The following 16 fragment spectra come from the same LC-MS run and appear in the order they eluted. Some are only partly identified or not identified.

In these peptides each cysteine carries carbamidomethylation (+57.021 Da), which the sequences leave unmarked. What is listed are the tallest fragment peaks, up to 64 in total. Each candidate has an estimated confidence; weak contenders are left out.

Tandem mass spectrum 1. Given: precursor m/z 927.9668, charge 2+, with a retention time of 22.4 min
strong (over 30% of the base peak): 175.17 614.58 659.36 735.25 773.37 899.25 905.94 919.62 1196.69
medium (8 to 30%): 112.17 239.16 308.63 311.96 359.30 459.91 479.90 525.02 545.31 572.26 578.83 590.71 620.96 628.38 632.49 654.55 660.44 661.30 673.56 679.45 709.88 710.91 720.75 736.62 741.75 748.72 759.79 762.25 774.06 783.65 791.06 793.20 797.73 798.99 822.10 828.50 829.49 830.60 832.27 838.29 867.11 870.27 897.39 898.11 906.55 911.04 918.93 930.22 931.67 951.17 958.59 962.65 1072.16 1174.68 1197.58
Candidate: THTCGAIRPSDVGQTVR
Reliability: 98%
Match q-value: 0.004
From protein: Aspartate--tRNA(Asp/Asn) ligase (aspS, B7KN33)
Location: 6-22
Taxon: Methylorubrum extorquens
Labelled peaks: 175.17 is y1+, 239.16 is b2+, 479.90 is y9++, 614.58 is y11++, 628.38 is b6+, 659.36 is y6+, 660.44 is y6+ 13C, 897.39 is b8+, 918.93 is precursor-H2O++, 958.59 is y9+, 1196.69 is b11+, 1197.58 is b11+ 13C

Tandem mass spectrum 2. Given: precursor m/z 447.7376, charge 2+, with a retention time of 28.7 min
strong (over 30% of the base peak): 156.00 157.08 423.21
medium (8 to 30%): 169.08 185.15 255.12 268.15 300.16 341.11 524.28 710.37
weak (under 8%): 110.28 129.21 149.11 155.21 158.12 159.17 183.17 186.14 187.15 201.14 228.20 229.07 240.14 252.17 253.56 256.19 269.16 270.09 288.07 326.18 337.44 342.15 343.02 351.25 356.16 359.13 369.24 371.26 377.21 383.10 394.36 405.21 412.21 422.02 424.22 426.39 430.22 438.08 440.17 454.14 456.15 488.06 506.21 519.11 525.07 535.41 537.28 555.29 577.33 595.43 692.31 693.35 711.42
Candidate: ALDATPAVH
Reliability: 99%
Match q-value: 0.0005
From protein: ATP synthase subunit b 2 (atpF2, A9VYW8)
Location: 193-201
Taxon: Methylorubrum extorquens
Labelled peaks: 156.00 is y1+, 157.08 is a2+, 185.15 is b2+, 255.12 is y2+, 300.16 is b3+, 326.18 is y3+, 423.21 is y4+, 424.22 is y4+ 13C, 524.28 is y5+, 577.33 is y6-H2O+, 595.43 is y6+, 692.31 is y7-H2O+, 693.35 is y7-H2O+ 13C, 710.37 is y7+

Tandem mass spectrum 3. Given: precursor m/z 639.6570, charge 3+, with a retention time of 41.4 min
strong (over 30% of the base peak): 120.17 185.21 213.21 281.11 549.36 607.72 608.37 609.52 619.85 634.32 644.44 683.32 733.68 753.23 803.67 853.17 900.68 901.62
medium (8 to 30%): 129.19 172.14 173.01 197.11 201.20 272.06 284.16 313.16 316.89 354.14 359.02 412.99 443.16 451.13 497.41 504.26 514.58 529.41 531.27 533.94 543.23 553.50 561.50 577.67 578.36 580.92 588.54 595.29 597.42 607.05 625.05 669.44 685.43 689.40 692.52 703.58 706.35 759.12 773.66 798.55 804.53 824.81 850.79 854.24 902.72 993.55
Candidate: VIVTGCMGAQPEEIREK
Reliability: 90%
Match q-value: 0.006
From protein: Ribosomal protein uS12 methylthiotransferase RimO (rimO, A9W8D2)
Location: 85-101
Taxon: Methylorubrum extorquens
Labelled peaks: 129.19 is y1-H2O+, 185.21 is a2+, 213.21 is b2+, 451.13 is y7++, 607.05 is y16+++, 644.44 is y11++, 753.23 is y13++, 803.67 is y6+ or y14++, 853.17 is y15++, 900.68 is y7+

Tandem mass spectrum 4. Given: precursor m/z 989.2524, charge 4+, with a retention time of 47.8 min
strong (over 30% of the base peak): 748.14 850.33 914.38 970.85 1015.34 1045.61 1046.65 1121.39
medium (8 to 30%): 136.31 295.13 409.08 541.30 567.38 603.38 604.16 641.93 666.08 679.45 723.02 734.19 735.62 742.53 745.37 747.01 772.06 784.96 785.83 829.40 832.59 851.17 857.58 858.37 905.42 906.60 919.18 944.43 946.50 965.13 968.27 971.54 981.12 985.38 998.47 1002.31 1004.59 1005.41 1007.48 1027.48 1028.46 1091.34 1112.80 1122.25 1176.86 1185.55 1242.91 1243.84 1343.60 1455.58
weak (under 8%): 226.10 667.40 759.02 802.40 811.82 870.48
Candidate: MRQEAEQATPQSLDQPDSDQPASPAATPRPVLLRPR
Reliability: 90%
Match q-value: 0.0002
Labelled peaks: 541.30 is y4+, 679.45 is b12++, 745.37 is b6+, 748.14 is y21+++, 832.59 is y7-H2O+, 850.33 is y7+ or y16++, 857.58 is b15++, 914.38 is y17++, 944.43 is b8+, 970.85 is y27+++, 971.54 is y18++, 1004.59 is y28+++, 1015.34 is y19++, 1027.48 is b9-H2O+, 1028.46 is b9-NH3+, 1045.61 is b9+, 1046.65 is b9+ 13C, 1121.39 is y21++, 1185.55 is y22++, 1242.91 is y23++, 1455.58 is y27++

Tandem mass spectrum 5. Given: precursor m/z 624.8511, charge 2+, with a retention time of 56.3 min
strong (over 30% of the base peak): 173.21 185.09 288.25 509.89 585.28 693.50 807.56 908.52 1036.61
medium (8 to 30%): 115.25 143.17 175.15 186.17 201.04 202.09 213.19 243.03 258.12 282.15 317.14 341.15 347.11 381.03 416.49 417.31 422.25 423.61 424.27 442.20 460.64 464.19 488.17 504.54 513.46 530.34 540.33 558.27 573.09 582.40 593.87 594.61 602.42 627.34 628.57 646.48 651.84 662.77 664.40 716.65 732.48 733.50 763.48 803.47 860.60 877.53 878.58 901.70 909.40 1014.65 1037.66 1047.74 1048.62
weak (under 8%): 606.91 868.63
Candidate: LVQTNYLELR
Reliability: 99%
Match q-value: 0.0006
Labelled peaks: 175.15 is y1+, 185.09 is a2+, 213.19 is b2+, 288.25 is y2+, 341.15 is b3+, 417.31 is y3+, 424.27 is b4-H2O+, 442.20 is b4+, 509.89 is y8-H2O++, 530.34 is y4+, 693.50 is y5+, 807.56 is y6+, 908.52 is y7+, 909.40 is y7+ 13C, 1036.61 is y8+, 1037.66 is y8+ 13C

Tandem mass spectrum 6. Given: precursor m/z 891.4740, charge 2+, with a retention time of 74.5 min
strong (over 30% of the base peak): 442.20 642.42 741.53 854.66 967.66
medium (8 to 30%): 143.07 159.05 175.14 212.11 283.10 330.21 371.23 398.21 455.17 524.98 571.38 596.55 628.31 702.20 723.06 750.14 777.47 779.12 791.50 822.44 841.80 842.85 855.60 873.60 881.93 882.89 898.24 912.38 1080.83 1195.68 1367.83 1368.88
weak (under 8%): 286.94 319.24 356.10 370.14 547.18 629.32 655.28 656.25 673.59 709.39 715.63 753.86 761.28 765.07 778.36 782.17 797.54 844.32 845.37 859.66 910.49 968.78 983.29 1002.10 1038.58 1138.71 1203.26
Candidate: AASANGDDLLLVAEAPVR
Reliability: 99%
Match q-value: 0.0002
Labelled peaks: 143.07 is b2+, 175.14 is y1+, 212.11 is b3-H2O+, 283.10 is b4-H2O+, 371.23 is y3+, 398.21 is b5-NH3+, 442.20 is y4+, 455.17 is b6-NH3+, 571.38 is y5+, 642.42 is y6+, 702.20 is b8+, 741.53 is y7+, 797.54 is b9-H2O+, 854.66 is y8+, 855.60 is y8+ 13C, 910.49 is b10-H2O+, 967.66 is y9+, 968.78 is y9+ 13C, 1080.83 is y10+, 1195.68 is y11+, 1367.83 is y13+, 1368.88 is y13+ 13C

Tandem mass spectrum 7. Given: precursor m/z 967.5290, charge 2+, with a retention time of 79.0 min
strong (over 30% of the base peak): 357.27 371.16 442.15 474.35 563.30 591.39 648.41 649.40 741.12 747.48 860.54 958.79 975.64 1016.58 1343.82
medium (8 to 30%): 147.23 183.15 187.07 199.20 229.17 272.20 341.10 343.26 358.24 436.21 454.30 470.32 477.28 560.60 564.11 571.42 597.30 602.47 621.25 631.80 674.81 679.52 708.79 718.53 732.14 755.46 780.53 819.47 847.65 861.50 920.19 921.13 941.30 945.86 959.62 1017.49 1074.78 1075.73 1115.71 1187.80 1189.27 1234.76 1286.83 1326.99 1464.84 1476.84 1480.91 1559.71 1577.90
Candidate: [Gln->pyro-Glu]-QAGTLHGVIVQFGGQTPLK
Reliability: 99%
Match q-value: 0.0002
Labelled peaks: 147.23 is y1+, 183.15 is b2+, 341.10 is b4+, 357.27 is y3+, 454.30 is b5+, 563.30 is a6+, 591.39 is b6+, 648.41 is b7+, 732.14 is y14-H2O++, 741.12 is y14++, 747.48 is b8+, 847.65 is y8+, 860.54 is b9+, 861.50 is b9+ 13C, 958.79 is precursor-H2O++, 975.64 is y9+, 1074.78 is y10+, 1187.80 is y11+, 1234.76 is b12+, 1286.83 is y12+, 1343.82 is y13+, 1476.84 is b15+, 1480.91 is y14+, 1577.90 is b16+

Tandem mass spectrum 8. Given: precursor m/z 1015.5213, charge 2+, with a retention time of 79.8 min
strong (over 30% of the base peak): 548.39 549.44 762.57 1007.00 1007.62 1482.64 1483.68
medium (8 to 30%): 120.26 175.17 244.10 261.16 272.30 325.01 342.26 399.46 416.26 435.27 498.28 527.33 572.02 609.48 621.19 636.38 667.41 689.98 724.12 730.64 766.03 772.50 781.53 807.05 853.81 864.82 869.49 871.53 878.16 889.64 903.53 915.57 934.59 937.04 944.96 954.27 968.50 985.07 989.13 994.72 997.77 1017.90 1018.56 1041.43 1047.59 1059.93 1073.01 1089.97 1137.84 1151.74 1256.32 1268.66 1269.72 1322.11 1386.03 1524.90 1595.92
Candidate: ASLAFYNTREDVDLFLR
Reliability: 90%
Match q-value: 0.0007
Labelled peaks: 120.26 is imm(F), 175.17 is y1+, 244.10 is a3+, 272.30 is b3+, 435.27 is y3+, 548.39 is y4+, 549.44 is y4+ 13C, 762.57 is y6+, 1007.00 is precursor-H2O++, 1268.66 is b11+, 1482.64 is b13+, 1595.92 is b14+

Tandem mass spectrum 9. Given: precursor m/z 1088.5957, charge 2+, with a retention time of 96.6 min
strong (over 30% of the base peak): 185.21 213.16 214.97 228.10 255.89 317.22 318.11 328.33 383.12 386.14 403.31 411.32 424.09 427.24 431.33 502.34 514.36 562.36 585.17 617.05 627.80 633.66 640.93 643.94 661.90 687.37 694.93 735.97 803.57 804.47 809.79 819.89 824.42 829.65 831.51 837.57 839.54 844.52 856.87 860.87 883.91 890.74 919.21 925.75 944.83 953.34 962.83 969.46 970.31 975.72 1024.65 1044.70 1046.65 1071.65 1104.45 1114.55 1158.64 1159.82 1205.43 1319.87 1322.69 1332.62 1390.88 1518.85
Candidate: LFGLVQGAACLATAGLASSAAVK
Reliability: 99%
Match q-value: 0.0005
From protein: 3-methylmercaptopropionyl-CoA dehydrogenase (KEC54_23040, A0AAX3WFE2)
Location: 516-538
Taxon: Methylorubrum extorquens
Labelled peaks: 317.22 is y3+, 318.11 is b3+, 431.33 is b4+, 562.36 is y6+, 633.66 is y7+, 803.57 is y9+, 804.47 is y9+ 13C, 839.54 is b9-H2O+, 975.72 is y11+, 1046.65 is y12+, 1159.82 is y13+, 1319.87 is y14+, 1390.88 is y15+, 1518.85 is y17+

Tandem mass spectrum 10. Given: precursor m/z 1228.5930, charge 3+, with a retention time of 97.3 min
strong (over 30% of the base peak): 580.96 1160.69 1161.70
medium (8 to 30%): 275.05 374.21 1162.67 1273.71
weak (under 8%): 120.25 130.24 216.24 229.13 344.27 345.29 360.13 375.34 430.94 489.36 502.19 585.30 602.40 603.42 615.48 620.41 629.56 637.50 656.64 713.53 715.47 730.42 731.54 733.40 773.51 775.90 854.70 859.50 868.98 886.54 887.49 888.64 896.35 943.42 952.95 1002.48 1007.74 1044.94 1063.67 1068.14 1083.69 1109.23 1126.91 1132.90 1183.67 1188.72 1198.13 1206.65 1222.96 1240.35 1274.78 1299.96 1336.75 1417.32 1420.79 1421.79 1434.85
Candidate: IDGTEFEGGKGEDVDLELGSNTFIPGFEDQLVGAK
Reliability: 90%
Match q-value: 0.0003
From protein: Trigger factor (tig, A9W5F4)
Location: 184-218
Taxon: Methylorubrum extorquens
Labelled peaks: 120.25 is imm(F), 229.13 is b2+, 275.05 is y3+, 374.21 is y4+, 375.34 is y4+ 13C, 580.96 is y11++, 615.48 is y6+, 730.42 is y7+, 731.54 is y7+ 13C, 859.50 is y8+, 896.35 is b17++, 952.95 is b18++, 1063.67 is y10+, 1068.14 is y20++, 1160.69 is y11+, 1161.70 is y11+ 13C, 1273.71 is y12+, 1274.78 is y12+ 13C, 1420.79 is y13+, 1434.85 is b14+

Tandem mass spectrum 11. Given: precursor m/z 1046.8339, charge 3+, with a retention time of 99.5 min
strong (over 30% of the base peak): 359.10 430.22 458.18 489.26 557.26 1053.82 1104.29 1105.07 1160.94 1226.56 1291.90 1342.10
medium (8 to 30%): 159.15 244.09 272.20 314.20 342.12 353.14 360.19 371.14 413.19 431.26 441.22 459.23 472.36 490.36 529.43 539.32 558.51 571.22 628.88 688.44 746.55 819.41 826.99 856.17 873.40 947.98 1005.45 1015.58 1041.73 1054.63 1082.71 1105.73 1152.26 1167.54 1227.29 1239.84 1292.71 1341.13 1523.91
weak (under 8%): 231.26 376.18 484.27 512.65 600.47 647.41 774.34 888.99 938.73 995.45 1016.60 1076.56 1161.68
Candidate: WGDVVMMLTPDELQGDIYKESLEPNMK
Reliability: 90%
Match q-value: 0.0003
From protein: Ketol-acid reductoisomerase (NADP(+)) (ilvC, A9VZF3)
Location: 73-99
Taxon: Methylorubrum extorquens
Labelled peaks: 159.15 is imm(W), 244.09 is b2+, 342.12 is b3-NH3+, 359.10 is b3+, 360.19 is b3+ 13C, 430.22 is a4+, 441.22 is b4-NH3+, 458.18 is b4+, 459.23 is b4+ 13C, 489.26 is y4+, 490.36 is y4+ 13C, 539.32 is b5-H2O+, 557.26 is b5+, 688.44 is b6+, 774.34 is y20+++, 819.41 is b7+, 1005.45 is a9+ or y17++, 1053.82 is y18++, 1104.29 is y19++, 1152.26 is b20-H2O++ or y20-NH3++, 1160.94 is b20++ or y20++, 1226.56 is y21++, 1291.90 is y22++, 1341.13 is y23++

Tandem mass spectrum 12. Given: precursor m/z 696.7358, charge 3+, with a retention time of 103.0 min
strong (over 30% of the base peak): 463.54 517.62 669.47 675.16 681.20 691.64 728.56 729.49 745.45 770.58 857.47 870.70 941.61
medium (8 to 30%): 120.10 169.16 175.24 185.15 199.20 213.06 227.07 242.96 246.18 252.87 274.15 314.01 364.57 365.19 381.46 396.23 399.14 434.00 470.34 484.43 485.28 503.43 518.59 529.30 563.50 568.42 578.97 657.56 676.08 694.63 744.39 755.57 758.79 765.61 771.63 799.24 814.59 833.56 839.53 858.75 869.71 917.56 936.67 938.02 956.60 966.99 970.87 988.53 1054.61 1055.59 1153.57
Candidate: ILFEPPPAAPVVEPFPLVR
Reliability: 99%
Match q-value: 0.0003
Labelled peaks: 120.10 is imm(F), 175.24 is y1+, 199.20 is a2+, 227.07 is b2+, 242.96 is y4++, 274.15 is y2+, 484.43 is y4+, 485.28 is b4-H2O+, 503.43 is b4+, 517.62 is b10++, 681.20 is b13++, 728.56 is y6+, 839.53 is y7-H2O+, 857.47 is y7+, 936.67 is b9+, 956.60 is y8+, 988.53 is y18++, 1055.59 is y9+

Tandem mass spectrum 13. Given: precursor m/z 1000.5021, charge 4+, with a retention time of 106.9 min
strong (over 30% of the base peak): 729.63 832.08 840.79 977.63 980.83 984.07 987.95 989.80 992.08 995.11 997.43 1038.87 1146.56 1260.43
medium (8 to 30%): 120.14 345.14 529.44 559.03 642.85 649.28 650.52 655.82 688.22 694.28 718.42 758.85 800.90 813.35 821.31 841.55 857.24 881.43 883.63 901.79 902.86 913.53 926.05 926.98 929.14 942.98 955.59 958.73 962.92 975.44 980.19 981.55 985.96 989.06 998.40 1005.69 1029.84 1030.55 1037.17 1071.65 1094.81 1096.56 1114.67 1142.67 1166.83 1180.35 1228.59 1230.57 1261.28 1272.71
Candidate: IGVGEYLDQMFGGIPMSQGEM[Oxidation]VRPTALGFTAAELAGLR
Reliability: 35%
Lower-ranked matches: IGVGEYLDQMFGGIPM[Oxidation]SQGEMVRPTALGFTAAELAGLR, 20%; something unlisted, 45%
Labelled peaks, taking the likeliest candidate: 120.14 is imm(F), 345.14 is y3+, 529.44 is y5+, 729.63 is y7+, 840.79 is y24+++, 975.44 is b9+, 1030.55 is y10-H2O+, 1038.87 is y20++, 1146.56 is y22++, 1260.43 is y24++, 1272.71 is y13-NH3+

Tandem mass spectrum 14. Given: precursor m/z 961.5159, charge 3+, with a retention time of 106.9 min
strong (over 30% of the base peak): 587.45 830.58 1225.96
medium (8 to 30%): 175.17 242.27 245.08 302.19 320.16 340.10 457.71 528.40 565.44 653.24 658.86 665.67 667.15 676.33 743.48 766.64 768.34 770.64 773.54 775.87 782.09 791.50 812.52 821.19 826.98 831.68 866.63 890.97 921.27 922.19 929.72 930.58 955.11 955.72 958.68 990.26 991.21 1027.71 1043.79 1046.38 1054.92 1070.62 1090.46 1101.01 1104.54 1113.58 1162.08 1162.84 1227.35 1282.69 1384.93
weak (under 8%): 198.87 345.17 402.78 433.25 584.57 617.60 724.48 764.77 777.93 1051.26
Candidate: TSMLQDVEAGRPIELEALVGSVIELGR
Reliability: 99%
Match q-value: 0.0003
From protein: 2-dehydropantoate 2-reductase (panE, A0A1S1P5D4)
Location: 274-300
Taxon: Methylorubrum extorquens
Labelled peaks: 175.17 is y1+, 302.19 is b3-H2O+, 320.16 is b3+, 345.17 is y3+, 433.25 is b4+, 587.45 is y5+, 676.33 is b6+, 764.77 is b14++, 773.54 is y7+, 821.19 is b15++, 830.58 is y8+, 831.68 is y8+ 13C, 921.27 is b17++, 929.72 is y9+, 930.58 is y9+ 13C, 955.72 is precursor-H2O+++, 990.26 is y19++, 1054.92 is y20++, 1104.54 is y21++, 1162.08 is y22++, 1225.96 is y23++, 1282.69 is y24++

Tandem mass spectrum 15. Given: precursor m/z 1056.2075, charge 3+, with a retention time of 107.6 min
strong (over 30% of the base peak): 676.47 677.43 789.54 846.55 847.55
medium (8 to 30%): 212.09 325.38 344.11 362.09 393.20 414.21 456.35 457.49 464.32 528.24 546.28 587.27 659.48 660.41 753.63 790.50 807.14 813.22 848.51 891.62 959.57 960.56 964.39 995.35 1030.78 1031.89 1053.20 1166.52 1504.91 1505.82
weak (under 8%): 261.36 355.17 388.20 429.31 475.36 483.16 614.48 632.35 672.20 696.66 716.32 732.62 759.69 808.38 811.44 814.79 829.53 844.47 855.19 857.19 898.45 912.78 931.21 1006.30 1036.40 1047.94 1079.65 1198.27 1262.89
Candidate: TTMASASAGLGGADSVTALPYTLALGLPDAFAR
Reliability: 90%
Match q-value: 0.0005
Labelled peaks: 393.20 is y3+, 464.32 is y4+, 546.28 is b6-NH3+, 632.35 is b7-H2O+, 659.48 is y6-NH3+, 676.47 is y6+, 677.43 is y6+ 13C, 789.54 is y7+, 790.50 is y7+ 13C, 829.53 is y8-NH3+, 846.55 is y8+, 847.55 is y8+ 13C, 891.62 is b10+, 959.57 is y9+, 960.56 is y9+ 13C, 1030.78 is y10+, 1031.89 is y10+ 13C, 1504.91 is y14+, 1505.82 is y14+ 13C

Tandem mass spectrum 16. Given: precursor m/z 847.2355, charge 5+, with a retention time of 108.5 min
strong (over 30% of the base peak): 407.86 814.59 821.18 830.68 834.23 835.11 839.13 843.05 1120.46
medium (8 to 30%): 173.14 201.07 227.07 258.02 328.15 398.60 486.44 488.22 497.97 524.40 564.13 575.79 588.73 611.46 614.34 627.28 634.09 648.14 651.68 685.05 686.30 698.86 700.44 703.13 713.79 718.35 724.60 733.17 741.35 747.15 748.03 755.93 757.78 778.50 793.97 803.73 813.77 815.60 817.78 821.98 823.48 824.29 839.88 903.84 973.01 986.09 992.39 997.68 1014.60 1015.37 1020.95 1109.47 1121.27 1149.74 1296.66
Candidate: VAPETLWELGAEVISIGVEPDGFNINHDVGSTAPETLVQK
Reliability: 60%
Lower-ranked matches: something unlisted, 40%
Labelled peaks: 407.86 is y7++, 611.46 is b6+, 700.44 is y6-NH3+, 747.15 is y21+++, 814.59 is y7+, 815.60 is y7+ 13C, 1120.46 is y21++, 1296.66 is b12+

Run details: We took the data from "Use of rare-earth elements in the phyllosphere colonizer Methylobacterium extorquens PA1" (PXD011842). Material from Methylorubrum extorquens PA1 was analysed. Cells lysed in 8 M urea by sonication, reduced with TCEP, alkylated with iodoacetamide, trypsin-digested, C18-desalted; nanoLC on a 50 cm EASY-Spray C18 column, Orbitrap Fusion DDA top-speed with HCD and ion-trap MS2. The protein sample was treated with trypsin for digestion. Instrument used: Orbitrap Fusion. Fragmentation used: HCD. MS2 resolution: low (0.5 m/z tolerance).